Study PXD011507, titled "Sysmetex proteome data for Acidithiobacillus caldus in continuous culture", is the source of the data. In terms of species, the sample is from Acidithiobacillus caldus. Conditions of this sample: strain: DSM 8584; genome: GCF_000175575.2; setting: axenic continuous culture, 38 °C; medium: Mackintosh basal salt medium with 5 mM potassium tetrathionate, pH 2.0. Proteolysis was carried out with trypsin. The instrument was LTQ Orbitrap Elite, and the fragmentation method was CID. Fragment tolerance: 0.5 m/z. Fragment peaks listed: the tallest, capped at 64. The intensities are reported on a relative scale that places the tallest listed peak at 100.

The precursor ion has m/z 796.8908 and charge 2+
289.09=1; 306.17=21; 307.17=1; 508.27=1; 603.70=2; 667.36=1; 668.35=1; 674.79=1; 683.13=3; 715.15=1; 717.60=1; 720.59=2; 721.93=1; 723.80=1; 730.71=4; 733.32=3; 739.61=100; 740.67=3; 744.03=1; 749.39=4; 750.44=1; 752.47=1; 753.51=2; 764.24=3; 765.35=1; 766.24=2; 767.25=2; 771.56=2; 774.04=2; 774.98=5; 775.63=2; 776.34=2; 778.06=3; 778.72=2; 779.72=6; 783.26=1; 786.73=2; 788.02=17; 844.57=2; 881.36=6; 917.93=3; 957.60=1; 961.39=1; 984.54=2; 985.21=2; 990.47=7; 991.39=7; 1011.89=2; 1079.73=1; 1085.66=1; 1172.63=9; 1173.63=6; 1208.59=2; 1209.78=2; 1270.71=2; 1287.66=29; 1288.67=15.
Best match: DLRTTQELQSDMR
Assignment confidence: almost certain
Formula: C63H109N21O25S
Calculated monoisotopic mass: 1591.7624 Da
Precursor mass error: +2.9 ppm
Explained intensity: 68%
Residues the ladder does not order: R3-E7, L8-Q9, M12-R13
Annotated peaks:
289.09=1 none; 306.17=21 y2+; 307.17=1 none; 508.27=1 y4+; 603.70=2 none; 667.36=1 none; 668.35=1 none; 674.79=1 none; 683.13=3 y11++; 715.15=1 none; 717.60=1 none; 720.59=2 none; 721.93=1 none; 723.80=1 none; 730.71=4 none; 733.32=3 none; 739.61=100 y12++; 740.67=3 none; 744.03=1 none; 749.39=4 y6+; 750.44=1 y6+ isotope; 752.47=1 none; 753.51=2 none; 764.24=3 none; 765.35=1 none; 766.24=2 none; 767.25=2 none; 771.56=2 none; 774.04=2 none; 774.98=5 none; 775.63=2 none; 776.34=2 none; 778.06=3 none; 778.72=2 none; 779.72=6 none; 783.26=1 none; 786.73=2 none; 788.02=17 parent-H2O++; 844.57=2 b7+; 881.36=6 none; 917.93=3 none; 957.60=1 none; 961.39=1 none; 984.54=2 none; 985.21=2 none; 990.47=7 none; 991.39=7 none; 1011.89=2 none; 1079.73=1 none; 1085.66=1 none; 1172.63=9 b10+; 1173.63=6 b10+ isotope; 1208.59=2 none; 1209.78=2 none; 1270.71=2 b11-NH3+; 1287.66=29 b11+; 1288.67=15 b11+ isotope.